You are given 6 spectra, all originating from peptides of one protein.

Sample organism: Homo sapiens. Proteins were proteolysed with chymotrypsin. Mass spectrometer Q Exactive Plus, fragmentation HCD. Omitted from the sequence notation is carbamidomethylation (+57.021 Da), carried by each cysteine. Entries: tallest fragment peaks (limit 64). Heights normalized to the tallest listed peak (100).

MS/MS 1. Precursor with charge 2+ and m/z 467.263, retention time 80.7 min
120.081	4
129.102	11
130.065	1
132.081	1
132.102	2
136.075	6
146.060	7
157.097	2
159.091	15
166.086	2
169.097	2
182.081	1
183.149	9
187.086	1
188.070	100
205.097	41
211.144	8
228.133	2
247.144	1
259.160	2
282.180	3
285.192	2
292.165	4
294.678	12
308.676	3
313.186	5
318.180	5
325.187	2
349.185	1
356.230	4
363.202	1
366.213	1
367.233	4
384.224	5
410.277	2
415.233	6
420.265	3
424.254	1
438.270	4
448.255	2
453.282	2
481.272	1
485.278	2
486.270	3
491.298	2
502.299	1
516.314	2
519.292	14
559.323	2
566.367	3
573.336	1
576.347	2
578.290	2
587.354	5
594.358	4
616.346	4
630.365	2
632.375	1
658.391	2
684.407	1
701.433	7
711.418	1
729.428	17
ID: YKGVAPLW - high
Ion assignments: Imm-Y 136.075, Imm-W 159.091, y1-H2O 187.086, y1 205.097, GVA internal 228.133, APL internal 282.180, KGV internal 285.192, b2 292.165, b6++ 308.676, y2 318.180, GVAP internal 325.187, b3 349.185, KGVA internal 356.230, y3 415.233, b4 448.255, y4 486.270, a5 491.298, b5 519.292, b6 616.346, a7 701.433, b7-H2O 711.418, b7 729.428

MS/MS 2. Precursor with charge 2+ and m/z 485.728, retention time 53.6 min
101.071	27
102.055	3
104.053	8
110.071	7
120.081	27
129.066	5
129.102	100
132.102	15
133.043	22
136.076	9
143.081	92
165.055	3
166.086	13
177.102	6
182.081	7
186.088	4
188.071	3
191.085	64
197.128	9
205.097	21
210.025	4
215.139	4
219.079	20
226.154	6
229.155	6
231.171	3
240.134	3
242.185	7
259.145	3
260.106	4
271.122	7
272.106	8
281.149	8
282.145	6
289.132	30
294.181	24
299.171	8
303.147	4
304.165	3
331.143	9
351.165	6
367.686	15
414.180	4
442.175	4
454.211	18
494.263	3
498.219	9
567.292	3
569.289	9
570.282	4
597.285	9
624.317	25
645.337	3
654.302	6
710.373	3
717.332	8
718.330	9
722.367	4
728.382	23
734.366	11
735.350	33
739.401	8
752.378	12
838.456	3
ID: SMQGLCKF - high
Ion assignments: Imm-Q 101.071, Imm-M 104.053, Imm-F 120.081, Imm-C(cam) 133.043, y1 166.086, a2 191.085, b2 219.079, y2 294.181, QGL internal 299.171, GLC internal 331.143, y3 454.211, y4 567.292, y5 624.317, y6-NH3 735.350, y6 752.378

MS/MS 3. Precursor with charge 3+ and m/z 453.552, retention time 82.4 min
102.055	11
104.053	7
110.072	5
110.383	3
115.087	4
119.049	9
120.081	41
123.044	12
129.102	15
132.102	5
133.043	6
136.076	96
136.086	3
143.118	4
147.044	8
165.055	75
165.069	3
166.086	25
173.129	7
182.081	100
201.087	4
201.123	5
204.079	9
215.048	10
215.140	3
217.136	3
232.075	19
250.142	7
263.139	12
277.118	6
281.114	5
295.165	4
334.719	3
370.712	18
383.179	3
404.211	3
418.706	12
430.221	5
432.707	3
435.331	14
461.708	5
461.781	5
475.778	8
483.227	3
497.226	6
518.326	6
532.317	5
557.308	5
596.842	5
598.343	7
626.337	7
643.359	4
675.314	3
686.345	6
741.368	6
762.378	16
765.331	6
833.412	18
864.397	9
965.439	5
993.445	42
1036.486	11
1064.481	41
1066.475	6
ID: ACFERTVEALY - high
Ion assignments: Imm-E 102.055, Imm-F 120.081, Imm-C(cam) 133.043, Imm-Y 136.076, TV-CO internal 173.129, y1 182.081, EA internal 201.087, TV internal 201.123, a2 204.079, b2 232.075, FE internal 277.118, y2 295.165, b7++ 432.707, b8++ 497.226, b6 765.331, b7 864.397, b8 993.445, a9 1036.486, b9 1064.481

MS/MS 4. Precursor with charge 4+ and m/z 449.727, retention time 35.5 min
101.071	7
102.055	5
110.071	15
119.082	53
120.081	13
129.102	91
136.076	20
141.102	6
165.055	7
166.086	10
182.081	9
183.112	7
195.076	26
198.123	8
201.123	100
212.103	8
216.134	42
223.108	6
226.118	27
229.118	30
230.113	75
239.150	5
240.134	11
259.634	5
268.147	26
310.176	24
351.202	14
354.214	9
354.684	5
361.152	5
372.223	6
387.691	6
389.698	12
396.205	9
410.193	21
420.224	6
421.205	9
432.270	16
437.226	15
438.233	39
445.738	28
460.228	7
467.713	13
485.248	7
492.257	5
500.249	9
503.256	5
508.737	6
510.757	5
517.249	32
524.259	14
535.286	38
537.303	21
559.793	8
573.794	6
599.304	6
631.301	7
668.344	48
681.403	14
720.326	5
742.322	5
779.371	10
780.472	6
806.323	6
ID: DLVKCRM[+15.9949]QVDPQKY - high
Ion assignments: Imm-Q 101.071, Imm-Y 136.076, y1 182.081, a2 201.123, b2 229.118, y4-NH3++ 259.634, y4++ 268.147, y2 310.176, PQK internal 354.214, y3-H2O 420.224, b10+++ 421.205, y3 438.233, b7++ 460.228, b8++ 524.259, y4 535.286, b9++ 573.794, b10++ 631.301

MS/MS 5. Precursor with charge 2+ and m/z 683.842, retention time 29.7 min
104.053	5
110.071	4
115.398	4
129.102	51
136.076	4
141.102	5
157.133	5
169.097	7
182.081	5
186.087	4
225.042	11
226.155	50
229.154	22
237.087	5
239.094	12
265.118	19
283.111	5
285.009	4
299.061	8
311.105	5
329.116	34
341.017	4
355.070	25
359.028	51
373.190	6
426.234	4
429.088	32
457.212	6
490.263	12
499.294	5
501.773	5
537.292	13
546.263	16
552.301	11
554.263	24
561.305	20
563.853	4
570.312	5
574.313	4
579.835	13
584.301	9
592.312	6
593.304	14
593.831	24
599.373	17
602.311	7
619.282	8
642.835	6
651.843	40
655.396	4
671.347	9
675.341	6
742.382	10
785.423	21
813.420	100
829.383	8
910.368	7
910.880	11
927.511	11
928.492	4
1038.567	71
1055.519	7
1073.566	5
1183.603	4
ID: ANTLRDAAPKM[+15.9949]Y - high
Ion assignments: Imm-M 104.053, Imm-Y 136.076, y1 182.081, b2 186.087, y2-CH4SO 265.118, y2-H2O 311.105, y2 329.116, PKM[+15.9949] internal 373.190, y3 457.212, y4-CH4SO 490.263, y4 554.263, y5-CH4SO 561.305, b11-H2O++ 584.301, b11++ 593.304, parent-CH4SO++ 651.843, b6 671.347, b7 742.382, a8 785.423, b8 813.420, b10 1038.567

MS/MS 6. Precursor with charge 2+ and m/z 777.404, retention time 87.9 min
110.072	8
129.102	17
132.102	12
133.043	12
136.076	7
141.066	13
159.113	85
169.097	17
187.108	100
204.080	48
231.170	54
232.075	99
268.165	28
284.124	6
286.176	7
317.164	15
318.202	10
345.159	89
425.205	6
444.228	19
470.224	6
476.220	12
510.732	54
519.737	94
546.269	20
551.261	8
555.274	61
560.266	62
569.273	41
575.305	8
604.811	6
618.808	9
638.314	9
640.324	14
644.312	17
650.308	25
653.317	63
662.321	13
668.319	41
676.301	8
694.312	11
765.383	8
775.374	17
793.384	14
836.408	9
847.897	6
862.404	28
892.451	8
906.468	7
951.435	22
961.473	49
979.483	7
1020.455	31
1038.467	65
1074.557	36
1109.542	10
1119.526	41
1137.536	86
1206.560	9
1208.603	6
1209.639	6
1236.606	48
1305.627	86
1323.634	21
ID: CAIVSHPADSVVSVL - high
Ion assignments: Imm-H 110.072, y1 132.102, a1 133.043, VS-CO internal 159.113, PA internal 169.097, VS internal 187.108, a2 204.080, y2 231.170, b2 232.075, SVV-H2O internal 268.165, PAD internal 284.124, SVV internal 286.176, a3 317.164, y3 318.202, b3 345.159, b4 444.228, PADSV internal 470.224, b9++ 476.220, b10-H2O++ 510.732, b10++ 519.737, b11-H2O++ 560.266, b11++ 569.273, b12++ 618.808, a6 640.324, b6-H2O 650.308, b13-H2O++ 653.317, b13++ 662.321, b6 668.319, b8 836.408, b9 951.435, b10-H2O 1020.455, b10 1038.467, a11 1109.542, b11-H2O 1119.526, b11 1137.536, a12 1208.603, y12 1209.639, b12 1236.606, b13-H2O 1305.627, b13 1323.634

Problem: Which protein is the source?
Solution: Solute carrier family 25 member 3 (SLC25A3, Q00325).

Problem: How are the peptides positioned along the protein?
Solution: DLVKCRMQVDPQKY (87-100), SMQGLCKF (131-138), ANTLRDAAPKMY (197-208), YKGVAPLW (217-224), ACFERTVEALY (236-246), CAIVSHPADSVVSVL (277-291).

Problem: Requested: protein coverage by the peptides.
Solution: 19% coverage, from 68 of 362 residues.